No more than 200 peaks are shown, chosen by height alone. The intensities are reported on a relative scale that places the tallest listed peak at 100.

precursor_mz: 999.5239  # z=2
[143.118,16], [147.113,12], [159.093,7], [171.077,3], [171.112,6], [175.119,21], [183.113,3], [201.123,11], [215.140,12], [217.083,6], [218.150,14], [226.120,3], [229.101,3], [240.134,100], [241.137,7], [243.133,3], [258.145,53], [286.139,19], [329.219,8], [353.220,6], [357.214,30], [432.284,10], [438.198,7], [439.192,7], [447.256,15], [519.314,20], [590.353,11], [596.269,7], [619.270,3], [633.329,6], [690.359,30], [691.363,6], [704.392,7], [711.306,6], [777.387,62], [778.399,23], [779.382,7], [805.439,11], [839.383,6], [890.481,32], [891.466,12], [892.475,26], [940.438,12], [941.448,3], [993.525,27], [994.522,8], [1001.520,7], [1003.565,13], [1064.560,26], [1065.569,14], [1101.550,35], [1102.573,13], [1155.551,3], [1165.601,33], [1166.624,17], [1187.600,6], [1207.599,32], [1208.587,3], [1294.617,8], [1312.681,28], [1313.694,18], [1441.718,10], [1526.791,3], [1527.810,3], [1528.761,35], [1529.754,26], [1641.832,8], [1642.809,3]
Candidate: GTVVLSEFTATSTNASTIAK (very strong)
Modifications: none; Elemental formula: C86H144N22O32; Error: +0.8 ppm; Backbone bonds with an ion: 16 of 19; Taxon: Arabidopsis thaliana; Observed mass: 1997.033 Da; Order taken from the database: G1-V3, T17-I18
Ions assigned:
m/z 147.113: y(1)
m/z 201.123: y(2)-NH3
m/z 215.140: int(TI)
m/z 217.083: int(SE)
m/z 218.150: y(2)
m/z 240.134: b(3)-H2O
m/z 241.137: b(3)-H2O iso1
m/z 258.145: b(3)
m/z 329.219: a(4)
m/z 357.214: b(4)
m/z 432.284: y(4)
m/z 519.314: y(5)
m/z 590.353: y(6)
m/z 704.392: y(7)
m/z 805.439: y(8)
m/z 892.475: y(9)
m/z 993.525: y(10)
m/z 994.522: y(10) iso1
m/z 1064.560: y(11)
m/z 1065.569: y(11) iso1
m/z 1165.601: y(12)
m/z 1312.681: y(13)
m/z 1313.694: y(13) iso1
m/z 1441.718: y(14)
m/z 1528.761: y(15)
m/z 1529.754: y(15) iso1
m/z 1641.832: y(16)

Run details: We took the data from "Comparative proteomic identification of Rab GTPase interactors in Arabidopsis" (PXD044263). Source organism: Arabidopsis thaliana. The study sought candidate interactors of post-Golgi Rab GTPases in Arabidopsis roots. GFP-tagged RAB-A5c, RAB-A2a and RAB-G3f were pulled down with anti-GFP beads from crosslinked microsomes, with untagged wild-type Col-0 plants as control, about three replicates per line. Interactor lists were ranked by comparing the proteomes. The digestion used trypsin. For these measurements the instrument was Q Exactive.